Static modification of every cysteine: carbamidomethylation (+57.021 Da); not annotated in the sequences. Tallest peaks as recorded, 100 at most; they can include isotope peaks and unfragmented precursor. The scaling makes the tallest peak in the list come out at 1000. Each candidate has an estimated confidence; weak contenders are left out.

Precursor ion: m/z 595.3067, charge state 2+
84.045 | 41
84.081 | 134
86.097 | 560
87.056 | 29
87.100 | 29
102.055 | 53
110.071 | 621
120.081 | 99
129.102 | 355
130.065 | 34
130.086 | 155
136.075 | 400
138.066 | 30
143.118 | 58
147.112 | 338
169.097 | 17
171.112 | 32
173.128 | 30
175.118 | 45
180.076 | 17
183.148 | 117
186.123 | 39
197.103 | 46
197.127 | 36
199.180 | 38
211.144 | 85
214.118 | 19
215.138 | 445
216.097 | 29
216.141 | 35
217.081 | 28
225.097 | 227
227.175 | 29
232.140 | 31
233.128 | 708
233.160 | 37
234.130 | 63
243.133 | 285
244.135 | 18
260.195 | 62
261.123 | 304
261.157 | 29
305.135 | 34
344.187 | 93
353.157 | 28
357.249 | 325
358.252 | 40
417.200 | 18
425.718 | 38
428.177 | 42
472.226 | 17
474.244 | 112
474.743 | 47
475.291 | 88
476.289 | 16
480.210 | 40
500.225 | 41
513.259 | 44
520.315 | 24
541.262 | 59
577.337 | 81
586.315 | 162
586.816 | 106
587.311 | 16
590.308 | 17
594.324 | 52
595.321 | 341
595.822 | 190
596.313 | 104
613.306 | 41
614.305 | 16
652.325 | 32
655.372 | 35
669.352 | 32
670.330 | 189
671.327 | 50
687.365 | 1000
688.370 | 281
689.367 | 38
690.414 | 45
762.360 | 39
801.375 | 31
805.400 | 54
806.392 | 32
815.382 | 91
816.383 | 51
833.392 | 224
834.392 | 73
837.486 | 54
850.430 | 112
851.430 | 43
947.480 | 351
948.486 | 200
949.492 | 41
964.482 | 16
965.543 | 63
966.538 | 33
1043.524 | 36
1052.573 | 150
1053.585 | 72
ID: IEPYPDTNLK - 0.99
Elemental formula: C54H84N12O18 | Explained intensity: 62% | Bond coverage: 7 of 9 | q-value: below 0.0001 | Measured neutral mass: 1188.599 Da
What each peak is:
84.045  Imm-E-H2O
84.081  Imm-K-NH3
86.097  Imm-L/I
87.056  Imm-N
87.100  Imm-L/I iso1
102.055  Imm-E
129.102  y(1)-H2O
130.086  y(1)-NH3
136.075  Imm-Y
147.112  y(1)
215.138  a(2)
216.097  internal-TN
216.141  a(2) iso1
217.081  internal-DT
233.128  internal-PY-CO
234.130  internal-PY-CO iso1
243.133  b(2)
244.135  b(2) iso1
260.195  y(2)
261.123  internal-PY
344.187  y(6)^2
417.200  y(7)-NH3^2
425.718  y(7)^2
428.177  internal-PDTN
474.244  y(8)^2
474.743  y(8)^2 iso1
475.291  y(4)
541.262  internal-PDTNL
590.308  y(5)
669.352  y(6)-H2O
670.330  y(6)-NH3
687.365  y(6)
688.370  y(6) iso1
689.367  y(6) iso2
833.392  y(7)-NH3
834.392  y(7)-NH3 iso1
850.430  y(7)
851.430  y(7) iso1
947.480  y(8)
948.486  y(8) iso1
949.492  y(8) iso2
Probably co-isolated: HSQFIGYPIK (2+), giving b(2) 225.097, b(3) 353.157, y(3) 357.249, b(4) 500.225, y(4) 520.315, b(5) 613.306, y(6) 690.414, y(7) 837.486, y(8) 965.543, b(9) 1043.524, y(9) 1052.573

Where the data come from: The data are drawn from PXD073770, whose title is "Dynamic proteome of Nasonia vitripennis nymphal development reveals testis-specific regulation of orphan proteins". Source species: Nasonia vitripennis. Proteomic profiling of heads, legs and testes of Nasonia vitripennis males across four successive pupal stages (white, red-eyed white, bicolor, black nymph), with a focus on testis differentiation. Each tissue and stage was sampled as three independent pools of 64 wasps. Digestion enzyme: trypsin. MS instrument: Q Exactive HF.